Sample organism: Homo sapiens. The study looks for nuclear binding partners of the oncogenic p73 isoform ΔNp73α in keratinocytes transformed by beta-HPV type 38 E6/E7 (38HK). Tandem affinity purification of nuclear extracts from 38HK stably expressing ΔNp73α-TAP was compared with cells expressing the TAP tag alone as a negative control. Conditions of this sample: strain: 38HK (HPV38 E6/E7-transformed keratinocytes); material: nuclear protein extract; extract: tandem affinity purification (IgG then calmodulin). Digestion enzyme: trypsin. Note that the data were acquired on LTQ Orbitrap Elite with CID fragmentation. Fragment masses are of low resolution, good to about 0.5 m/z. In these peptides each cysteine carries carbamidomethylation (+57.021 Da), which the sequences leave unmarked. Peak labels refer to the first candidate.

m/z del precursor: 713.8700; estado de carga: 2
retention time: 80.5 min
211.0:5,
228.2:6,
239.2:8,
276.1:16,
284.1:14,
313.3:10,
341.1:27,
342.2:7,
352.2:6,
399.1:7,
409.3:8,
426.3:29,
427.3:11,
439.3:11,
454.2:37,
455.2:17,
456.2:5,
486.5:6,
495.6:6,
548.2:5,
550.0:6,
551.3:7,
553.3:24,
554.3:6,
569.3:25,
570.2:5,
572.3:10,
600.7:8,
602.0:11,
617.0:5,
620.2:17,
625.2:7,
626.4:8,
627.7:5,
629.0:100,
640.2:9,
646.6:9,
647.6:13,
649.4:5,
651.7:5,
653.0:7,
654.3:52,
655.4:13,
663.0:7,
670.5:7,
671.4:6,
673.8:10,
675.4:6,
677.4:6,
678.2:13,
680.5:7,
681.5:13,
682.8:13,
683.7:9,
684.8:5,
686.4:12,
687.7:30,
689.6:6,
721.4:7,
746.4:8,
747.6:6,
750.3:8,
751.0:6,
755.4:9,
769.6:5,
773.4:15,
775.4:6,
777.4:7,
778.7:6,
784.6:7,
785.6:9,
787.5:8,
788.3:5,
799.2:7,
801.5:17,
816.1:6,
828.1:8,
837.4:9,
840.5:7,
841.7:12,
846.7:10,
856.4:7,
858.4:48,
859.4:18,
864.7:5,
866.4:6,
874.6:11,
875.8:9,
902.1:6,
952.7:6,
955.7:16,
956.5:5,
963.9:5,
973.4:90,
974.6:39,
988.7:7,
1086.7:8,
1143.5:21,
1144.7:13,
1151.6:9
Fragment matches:
629.0 → y11^2
973.4 → y8
654.3 → y5
858.4 → y7
974.6 → y8 iso1
454.2 → b5
426.3 → a5
341.1 → b4
569.3 → b6
553.3 → y4
1143.5 → y10
859.4 → y7 iso1
276.1 → y2
773.4 → b8
284.1 → b3
1144.7 → y10 iso1
655.4 → y5 iso1
874.6 → b9
439.3 → y3
313.3 → a4
572.3 → y10^2
755.4 → b8-H2O
1151.6 → b11
626.4 → b7
551.3 → b6-H2O
856.4 → b9-H2O
554.3 → y4 iso1
570.2 → b6 iso1
Suggested sequence: GLLGIDGFTNYTR
Confidence: high, 99%
Modified residues: none
Chemical formula: C64H99N17O20
Theoretical neutral mass: 1425.7252 Da
Matched intensity: 53%
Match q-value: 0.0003
Order not shown by the fragments: G1-L2, T12-R13